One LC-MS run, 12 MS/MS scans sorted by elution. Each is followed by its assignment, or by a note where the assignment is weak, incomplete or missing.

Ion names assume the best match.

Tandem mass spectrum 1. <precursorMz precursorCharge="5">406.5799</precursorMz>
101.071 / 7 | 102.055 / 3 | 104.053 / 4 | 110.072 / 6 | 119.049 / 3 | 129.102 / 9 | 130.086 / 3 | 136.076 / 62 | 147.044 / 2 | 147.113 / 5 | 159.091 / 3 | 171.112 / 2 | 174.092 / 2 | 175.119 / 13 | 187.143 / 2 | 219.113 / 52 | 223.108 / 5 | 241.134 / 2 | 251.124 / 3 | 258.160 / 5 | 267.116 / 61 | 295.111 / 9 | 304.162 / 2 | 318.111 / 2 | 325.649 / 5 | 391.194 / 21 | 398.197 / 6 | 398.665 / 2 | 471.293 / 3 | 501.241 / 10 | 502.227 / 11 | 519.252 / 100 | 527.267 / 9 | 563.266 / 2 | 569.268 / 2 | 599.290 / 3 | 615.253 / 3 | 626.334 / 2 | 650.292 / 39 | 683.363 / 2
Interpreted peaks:
m/z 175.119: y1
m/z 318.111: b3
m/z 102.055: imm E
m/z 104.053: imm M
m/z 110.072: imm H
Possible identities:
#1 MADEAGSEADHEGTHSTKR - 0.60
#2 something else - 0.40

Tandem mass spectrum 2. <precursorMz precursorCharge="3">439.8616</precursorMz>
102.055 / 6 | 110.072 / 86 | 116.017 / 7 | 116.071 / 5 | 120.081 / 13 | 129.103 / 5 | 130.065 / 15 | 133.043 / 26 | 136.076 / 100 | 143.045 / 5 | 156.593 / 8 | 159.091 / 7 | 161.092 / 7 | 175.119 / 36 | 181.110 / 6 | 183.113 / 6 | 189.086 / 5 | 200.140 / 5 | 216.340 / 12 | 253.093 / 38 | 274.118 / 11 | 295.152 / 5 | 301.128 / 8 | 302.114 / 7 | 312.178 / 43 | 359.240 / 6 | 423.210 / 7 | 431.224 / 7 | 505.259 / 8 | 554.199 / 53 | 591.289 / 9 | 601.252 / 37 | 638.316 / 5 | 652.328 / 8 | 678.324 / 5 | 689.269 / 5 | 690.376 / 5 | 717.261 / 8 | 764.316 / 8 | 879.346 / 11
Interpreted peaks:
m/z 175.119: y1
m/z 359.240: y3
m/z 102.055: imm E
m/z 110.072: imm H
m/z 133.043: imm C(cam)
Possible identities:
#1 HGTC[+57.0215]EDC[+57.0215]VLAR - 0.60
#2 something else - 0.40

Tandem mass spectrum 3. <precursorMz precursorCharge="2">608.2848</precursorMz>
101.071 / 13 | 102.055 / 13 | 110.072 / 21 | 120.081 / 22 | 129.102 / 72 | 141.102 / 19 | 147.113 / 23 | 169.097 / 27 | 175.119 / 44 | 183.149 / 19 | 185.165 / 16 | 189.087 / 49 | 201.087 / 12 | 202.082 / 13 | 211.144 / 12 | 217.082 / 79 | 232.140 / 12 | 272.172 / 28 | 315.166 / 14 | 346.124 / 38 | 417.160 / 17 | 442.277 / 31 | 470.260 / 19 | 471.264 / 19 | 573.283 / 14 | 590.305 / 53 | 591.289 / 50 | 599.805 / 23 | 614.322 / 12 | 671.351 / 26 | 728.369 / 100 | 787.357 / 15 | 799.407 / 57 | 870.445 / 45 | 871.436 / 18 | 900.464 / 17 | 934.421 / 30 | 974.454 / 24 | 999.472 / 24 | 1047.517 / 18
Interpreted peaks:
m/z 175.119: y1
m/z 272.172: y2
m/z 442.277: y4
m/z 614.322: y6
m/z 671.351: y7
m/z 728.369: y8
m/z 799.407: y9
m/z 870.445: y10
m/z 999.472: y11
m/z 217.082: b2
m/z 346.124: b3
m/z 417.160: b4
m/z 189.087: a2
m/z 183.149: internal LP-CO
m/z 201.087: internal EA
m/z 211.144: internal LP
m/z 102.055: imm E
Possible identities:
#1 SEEAAGGGDGLPR - 0.99
Modified residues: none | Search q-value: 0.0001

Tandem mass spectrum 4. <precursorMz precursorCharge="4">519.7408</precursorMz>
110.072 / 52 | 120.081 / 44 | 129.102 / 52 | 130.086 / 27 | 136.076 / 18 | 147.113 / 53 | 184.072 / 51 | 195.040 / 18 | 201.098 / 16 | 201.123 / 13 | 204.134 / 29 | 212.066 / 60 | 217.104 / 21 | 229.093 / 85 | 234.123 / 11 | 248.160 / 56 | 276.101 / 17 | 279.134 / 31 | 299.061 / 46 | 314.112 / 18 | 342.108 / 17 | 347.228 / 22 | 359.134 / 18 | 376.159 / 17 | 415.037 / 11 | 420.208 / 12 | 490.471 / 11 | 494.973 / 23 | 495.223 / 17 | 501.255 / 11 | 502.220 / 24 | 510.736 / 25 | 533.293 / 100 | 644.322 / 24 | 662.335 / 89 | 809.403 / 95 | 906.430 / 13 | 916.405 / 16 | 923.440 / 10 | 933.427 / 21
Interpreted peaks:
m/z 147.113: y1
m/z 248.160: y2
m/z 347.228: y3
m/z 494.973: y19++++
m/z 129.102: y1-H2O
m/z 130.086: y1-NH3
m/z 110.072: imm H
m/z 136.076: imm Y
m/z 495.223: y19++++ M+1
Possible identities:
#1 VPC[+57.0215]STSYHSSGLHSGDGVTK - 0.60
#2 something else - 0.40

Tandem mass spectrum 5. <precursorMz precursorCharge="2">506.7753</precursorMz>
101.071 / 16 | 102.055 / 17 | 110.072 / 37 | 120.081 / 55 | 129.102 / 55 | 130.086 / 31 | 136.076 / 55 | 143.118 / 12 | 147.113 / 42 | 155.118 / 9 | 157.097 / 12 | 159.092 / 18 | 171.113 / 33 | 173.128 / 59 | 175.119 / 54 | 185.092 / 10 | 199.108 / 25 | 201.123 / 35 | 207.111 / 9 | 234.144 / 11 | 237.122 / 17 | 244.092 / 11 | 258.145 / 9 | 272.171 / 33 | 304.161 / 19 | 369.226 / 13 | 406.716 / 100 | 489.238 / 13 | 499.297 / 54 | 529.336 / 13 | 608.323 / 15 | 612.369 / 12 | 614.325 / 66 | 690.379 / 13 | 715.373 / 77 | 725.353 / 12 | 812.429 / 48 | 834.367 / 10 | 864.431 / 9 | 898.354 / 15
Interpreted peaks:
m/z 175.119: y1
m/z 272.171: y2
m/z 499.297: y4
m/z 614.325: y5
m/z 715.373: y6
m/z 812.429: y7
m/z 406.716: y7++
m/z 201.123: b2
m/z 173.128: a2
m/z 157.097: internal SP-CO
m/z 171.113: internal PT-CO
m/z 185.092: internal SP
m/z 199.108: internal PT
Possible identities:
#1 LSPTDNLPR - 0.99
Modified residues: none | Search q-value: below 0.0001

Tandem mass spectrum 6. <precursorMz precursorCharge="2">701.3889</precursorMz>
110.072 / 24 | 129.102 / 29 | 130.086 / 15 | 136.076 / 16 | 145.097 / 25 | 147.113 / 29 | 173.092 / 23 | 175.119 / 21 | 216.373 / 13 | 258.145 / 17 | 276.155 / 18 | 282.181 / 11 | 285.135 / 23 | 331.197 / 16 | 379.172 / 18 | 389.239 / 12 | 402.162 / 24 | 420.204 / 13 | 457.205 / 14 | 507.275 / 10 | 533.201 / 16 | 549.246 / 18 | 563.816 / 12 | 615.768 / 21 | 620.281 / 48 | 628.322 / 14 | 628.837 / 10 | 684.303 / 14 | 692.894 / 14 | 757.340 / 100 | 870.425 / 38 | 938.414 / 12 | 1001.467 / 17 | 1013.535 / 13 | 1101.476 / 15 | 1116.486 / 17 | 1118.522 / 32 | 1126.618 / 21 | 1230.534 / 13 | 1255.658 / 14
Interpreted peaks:
m/z 147.113: y1
m/z 276.155: y2
m/z 389.239: y3
m/z 1013.535: b9
m/z 507.275: b9++
m/z 1126.618: b10
m/z 563.816: b10++
m/z 1255.658: b11
m/z 129.102: y1-H2O
m/z 130.086: y1-NH3
m/z 258.145: y2-H2O
Possible identities:
#1 KANDRLDTVLEK - 0.90
Modified residues: none | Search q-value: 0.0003
Apparently also in the isolation window: TANDMIHAENMR, charge 2, m/z 701.81; its peaks: b2 173.092, y1 175.119, b4 402.162, y3 420.204, b5 533.201, y4 549.246, y5 620.281, y6 757.340, y7 870.425, y8 1001.467, y9 1116.486, y10 1230.534

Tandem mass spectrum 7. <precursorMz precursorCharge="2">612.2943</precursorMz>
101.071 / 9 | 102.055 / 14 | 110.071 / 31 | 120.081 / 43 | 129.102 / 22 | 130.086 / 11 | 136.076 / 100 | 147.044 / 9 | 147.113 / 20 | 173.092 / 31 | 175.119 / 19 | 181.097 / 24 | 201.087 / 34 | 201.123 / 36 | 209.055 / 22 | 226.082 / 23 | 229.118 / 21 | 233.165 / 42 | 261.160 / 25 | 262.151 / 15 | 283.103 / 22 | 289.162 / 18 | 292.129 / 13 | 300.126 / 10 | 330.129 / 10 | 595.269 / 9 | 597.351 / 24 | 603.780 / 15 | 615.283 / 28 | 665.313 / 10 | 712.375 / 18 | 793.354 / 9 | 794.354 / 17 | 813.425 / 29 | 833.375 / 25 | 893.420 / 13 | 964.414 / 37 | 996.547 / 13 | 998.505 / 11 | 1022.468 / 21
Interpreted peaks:
m/z 147.113: y1
m/z 597.351: y4
m/z 712.375: y5
m/z 813.425: y6
m/z 998.505: y8
m/z 226.082: b2
m/z 283.103: b3
m/z 129.102: y1-H2O
m/z 130.086: y1-NH3
m/z 209.055: b2-NH3
m/z 603.780: p-NH3++
m/z 101.071: imm Q
m/z 120.081: imm F
Possible identities:
#1 [-17.0265]-QNGQTDFFRK - 0.99
Modified residues: cyclisation to pyroglutamate on the N-terminus | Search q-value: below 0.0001

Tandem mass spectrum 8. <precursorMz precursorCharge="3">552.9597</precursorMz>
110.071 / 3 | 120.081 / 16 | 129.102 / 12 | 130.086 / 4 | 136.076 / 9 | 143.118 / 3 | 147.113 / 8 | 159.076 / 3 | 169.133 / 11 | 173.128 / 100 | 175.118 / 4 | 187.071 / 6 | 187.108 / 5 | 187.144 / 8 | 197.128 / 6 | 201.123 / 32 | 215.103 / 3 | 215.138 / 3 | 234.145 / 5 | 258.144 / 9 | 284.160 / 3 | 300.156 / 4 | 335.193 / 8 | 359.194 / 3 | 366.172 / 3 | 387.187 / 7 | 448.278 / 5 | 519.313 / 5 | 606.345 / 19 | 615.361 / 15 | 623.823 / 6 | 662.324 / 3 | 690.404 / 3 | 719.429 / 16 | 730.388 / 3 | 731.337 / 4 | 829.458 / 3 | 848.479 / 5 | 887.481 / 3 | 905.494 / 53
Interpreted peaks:
m/z 175.118: y1
m/z 615.361: y5
m/z 730.388: y6
m/z 829.458: y7
m/z 623.823: y11++
m/z 215.103: b2
m/z 187.108: a2
m/z 284.160: a3
m/z 120.081: imm F
Possible identities:
#1 VDPVSSDKVDPVFPR - 0.90
Modified residues: none | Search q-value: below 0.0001

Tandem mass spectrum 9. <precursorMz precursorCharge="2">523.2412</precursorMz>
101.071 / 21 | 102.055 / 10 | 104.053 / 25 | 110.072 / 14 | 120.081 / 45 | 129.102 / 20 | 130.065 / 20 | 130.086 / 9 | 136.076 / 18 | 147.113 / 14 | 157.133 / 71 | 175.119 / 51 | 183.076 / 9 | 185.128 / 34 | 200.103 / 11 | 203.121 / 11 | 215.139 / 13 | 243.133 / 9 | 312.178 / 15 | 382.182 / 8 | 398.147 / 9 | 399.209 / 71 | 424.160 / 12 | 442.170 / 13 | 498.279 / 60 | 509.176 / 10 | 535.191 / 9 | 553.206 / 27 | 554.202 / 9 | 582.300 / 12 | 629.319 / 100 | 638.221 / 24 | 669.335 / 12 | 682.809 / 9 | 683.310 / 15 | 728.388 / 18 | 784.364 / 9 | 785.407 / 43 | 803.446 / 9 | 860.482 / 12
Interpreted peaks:
m/z 175.119: y1
m/z 582.300: y4
m/z 669.335: y5
m/z 784.364: y6
m/z 120.081: imm F
m/z 136.076: imm Y
Possible identities:
#1 GGFDSPFYR - 0.99
Modified residues: none | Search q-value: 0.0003

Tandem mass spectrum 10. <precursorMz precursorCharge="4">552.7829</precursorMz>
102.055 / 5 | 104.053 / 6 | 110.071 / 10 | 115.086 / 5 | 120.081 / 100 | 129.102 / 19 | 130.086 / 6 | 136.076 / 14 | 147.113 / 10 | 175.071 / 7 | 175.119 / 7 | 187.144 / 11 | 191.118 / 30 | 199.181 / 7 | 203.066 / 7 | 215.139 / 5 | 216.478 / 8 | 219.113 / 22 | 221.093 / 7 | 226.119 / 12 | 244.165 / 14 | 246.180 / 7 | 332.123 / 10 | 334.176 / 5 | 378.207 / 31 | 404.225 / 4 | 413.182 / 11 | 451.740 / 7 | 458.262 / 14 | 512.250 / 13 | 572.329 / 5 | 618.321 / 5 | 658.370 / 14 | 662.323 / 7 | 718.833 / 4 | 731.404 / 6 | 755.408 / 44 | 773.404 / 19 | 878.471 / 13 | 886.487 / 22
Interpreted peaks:
m/z 175.119: y1
m/z 572.329: y4
m/z 102.055: imm E
m/z 110.071: imm H
m/z 120.081: imm F
m/z 136.076: imm Y
Possible identities:
#1 LKGTVGEPTYDAEFQHFLR - 0.60
#2 DDAGWSPLHIAASAGRDEIVK - 0.15
#3 something else - 0.25
More than one sequence is compatible with the scan.

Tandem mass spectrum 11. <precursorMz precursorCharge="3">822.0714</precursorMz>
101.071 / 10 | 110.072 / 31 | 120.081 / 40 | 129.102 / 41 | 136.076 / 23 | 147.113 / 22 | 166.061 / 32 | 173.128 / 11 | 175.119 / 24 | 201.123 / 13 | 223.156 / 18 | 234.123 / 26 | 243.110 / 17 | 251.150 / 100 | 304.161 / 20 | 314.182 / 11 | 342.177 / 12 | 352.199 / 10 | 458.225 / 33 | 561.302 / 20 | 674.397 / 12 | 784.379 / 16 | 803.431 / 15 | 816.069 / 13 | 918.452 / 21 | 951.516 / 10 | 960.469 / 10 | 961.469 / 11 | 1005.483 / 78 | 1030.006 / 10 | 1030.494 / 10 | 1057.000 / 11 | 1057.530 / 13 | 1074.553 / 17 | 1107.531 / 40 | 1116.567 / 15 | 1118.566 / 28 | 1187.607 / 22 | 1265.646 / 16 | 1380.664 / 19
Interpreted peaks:
m/z 147.113: y1
m/z 1005.483: b10
m/z 1118.566: b11
m/z 1265.646: b12
m/z 129.102: y1-H2O
m/z 816.069: p-H2O+++
m/z 110.072: imm H
m/z 120.081: imm F
m/z 136.076: imm Y
Possible identities:
#1 KGHIENPGDGLFAPLPTYSYC[+57.0215]K - 0.60
#2 KEVDYEAGDIPTEWEAWIRR with an M+1 precursor - 0.05
#3 something else - 0.35
More than one sequence is compatible with the scan.

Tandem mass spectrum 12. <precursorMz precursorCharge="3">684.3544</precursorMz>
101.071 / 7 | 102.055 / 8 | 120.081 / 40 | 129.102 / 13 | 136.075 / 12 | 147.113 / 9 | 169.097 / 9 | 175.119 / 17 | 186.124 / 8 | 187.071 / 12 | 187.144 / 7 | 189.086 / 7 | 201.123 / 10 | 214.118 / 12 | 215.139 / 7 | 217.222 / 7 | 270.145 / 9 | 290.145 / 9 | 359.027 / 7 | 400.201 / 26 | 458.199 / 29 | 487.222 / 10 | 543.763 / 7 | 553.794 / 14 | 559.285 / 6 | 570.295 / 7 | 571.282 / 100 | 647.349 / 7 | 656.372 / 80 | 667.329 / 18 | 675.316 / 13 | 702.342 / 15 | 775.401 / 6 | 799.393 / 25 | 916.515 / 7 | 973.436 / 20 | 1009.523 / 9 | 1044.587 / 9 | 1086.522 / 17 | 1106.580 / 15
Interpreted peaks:
m/z 175.119: y1
m/z 290.145: y2
m/z 702.342: y6
m/z 799.393: y7
m/z 400.201: y7++
m/z 1009.523: y9
m/z 1106.580: y10
m/z 553.794: y10++
m/z 187.071: b2
m/z 775.401: y14-H2O++
m/z 201.123: internal LS
m/z 559.285: internal PSFLN
m/z 102.055: imm E
m/z 120.081: imm F
Possible identities:
#1 GELSPSFLNPPLPPSIDDR - 0.90
Modified residues: none | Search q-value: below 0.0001

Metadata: Organism of origin: Homo sapiens. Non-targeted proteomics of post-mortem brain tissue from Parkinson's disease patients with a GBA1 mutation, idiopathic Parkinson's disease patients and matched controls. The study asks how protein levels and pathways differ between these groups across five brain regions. Sample conditions: material: brain tissue; clinical group: idiopathic Parkinson's disease. The sample was digested using trypsin. Fragment spectra were generated by HCD and measured on Q Exactive HF.